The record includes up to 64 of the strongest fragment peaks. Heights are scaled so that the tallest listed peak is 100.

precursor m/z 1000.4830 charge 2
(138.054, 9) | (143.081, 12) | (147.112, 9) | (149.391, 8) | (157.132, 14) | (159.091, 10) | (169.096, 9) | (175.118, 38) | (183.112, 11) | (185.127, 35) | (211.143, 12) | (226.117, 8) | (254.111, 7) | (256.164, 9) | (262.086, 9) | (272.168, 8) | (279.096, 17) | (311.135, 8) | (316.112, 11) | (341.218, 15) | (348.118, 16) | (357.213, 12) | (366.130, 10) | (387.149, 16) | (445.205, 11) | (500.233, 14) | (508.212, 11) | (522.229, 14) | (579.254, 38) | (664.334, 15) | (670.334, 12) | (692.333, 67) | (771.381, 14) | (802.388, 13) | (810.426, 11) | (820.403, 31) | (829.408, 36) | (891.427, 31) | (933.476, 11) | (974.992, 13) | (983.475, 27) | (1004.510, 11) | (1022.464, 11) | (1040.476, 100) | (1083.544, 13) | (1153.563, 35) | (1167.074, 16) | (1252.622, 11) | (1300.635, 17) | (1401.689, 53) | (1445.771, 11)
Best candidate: LAAEDVTFIGPDTHAIQAM
Confidence in the match: probable
Modifications: none
Formula: C88H138N22O29S
Monoisotopic mass: 1998.9721 Da
Mass error: -10.3 ppm
Bonds covered: 10 of 18
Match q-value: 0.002
Neutral mass: 1998.951 Da
What each peak is:
143.081	int AA
157.132	a2
185.127	b2
256.164	b3
316.112	int AED
387.149	int AAED
445.205	y4-NH3
500.233	b5
522.229	int PDTHA
670.334	y6
692.333	y13-H2O++
771.381	y7
829.408	b8-H2O
983.475	y9
1022.464	y10-H2O
1040.476	y10
1153.563	y11
1300.635	y12
1401.689	y13

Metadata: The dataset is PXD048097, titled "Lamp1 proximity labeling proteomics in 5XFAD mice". Sampled organism(s): Mus musculus. The sample: treatment: proximity labeling with Lamp1 bait. enzyme=trypsin. Tandem mass spectra were obtained on Q Exactive by means of HCD fragmentation.